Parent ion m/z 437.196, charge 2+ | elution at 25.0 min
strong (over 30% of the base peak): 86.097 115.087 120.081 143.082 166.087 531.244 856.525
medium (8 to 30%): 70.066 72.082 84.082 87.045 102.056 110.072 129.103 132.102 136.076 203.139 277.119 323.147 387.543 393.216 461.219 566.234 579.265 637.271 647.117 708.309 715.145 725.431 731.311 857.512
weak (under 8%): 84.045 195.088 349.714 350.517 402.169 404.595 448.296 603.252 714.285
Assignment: AAAGHGNEF (secure)
Calculated mass: 872.3777 Da
Share of listed intensity explained: 52%
Cleavages seen: 4 of 8
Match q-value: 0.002
Measured neutral mass: 872.377 Da
Peak labels:
  166.087 y1 +F
  603.252 y5
  731.311 y7 +AG
  143.082 b2 +AA
  579.265 b7
  708.309 b8 +E
  277.119 y2-H2O
  714.285 y7-NH3
  115.087 a2
  195.088 internal GH
  323.147 internal AGHG
  84.045 immonium E-H2O
  102.056 immonium E
  110.072 immonium H
  120.081 immonium F

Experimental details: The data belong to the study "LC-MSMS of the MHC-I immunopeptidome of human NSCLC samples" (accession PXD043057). The sample originates from Homo sapiens. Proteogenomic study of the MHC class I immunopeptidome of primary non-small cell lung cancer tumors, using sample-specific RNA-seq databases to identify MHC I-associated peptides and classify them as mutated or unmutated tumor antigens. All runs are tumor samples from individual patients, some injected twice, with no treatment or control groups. Frozen tumor tissue homogenized in CHAPS lysis buffer; MHC I complexes immunoprecipitated with W6/32 antibody beads, acid-eluted, peptides desalted on C18 stage tips; label-free nanoLC-MS/MS (C18, positive mode) on Q Exactive HF or Orbitrap Exploris 480. Sample details: material: lung tumor tissue; clinical group: non-small cell lung carcinoma; extract: MHC class I immunoprecipitation (W6/32), eluted peptides. The workflow contained no protease digestion step.